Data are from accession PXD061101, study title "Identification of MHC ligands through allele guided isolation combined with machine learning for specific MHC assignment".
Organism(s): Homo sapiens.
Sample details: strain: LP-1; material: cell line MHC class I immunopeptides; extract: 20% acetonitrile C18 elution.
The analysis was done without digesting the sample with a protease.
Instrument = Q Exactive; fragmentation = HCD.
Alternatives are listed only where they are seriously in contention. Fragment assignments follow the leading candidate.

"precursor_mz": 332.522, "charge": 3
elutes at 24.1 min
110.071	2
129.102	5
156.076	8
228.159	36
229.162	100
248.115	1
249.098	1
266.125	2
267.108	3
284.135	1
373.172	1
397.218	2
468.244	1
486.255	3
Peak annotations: y1+ 156.08, y2+ 284.14, y3+ 397.22, b3+ 373.17, b4+ 486.26, y2-H2O+ 266.13, y2-NH3+ 267.11, b4-H2O+ 468.24, immonium H 110.07
Likeliest peptide: DEKILIQH
Assignment confidence: 90%
Elemental formula: C44H74N12O14; Monoisotopic mass: 994.5447 Da; Matched intensity: 14%; Cleavages seen: 5 of 7; Protein's organism: Homo sapiens; Neutral mass: 994.544 Da; Order taken from the database: D1-K3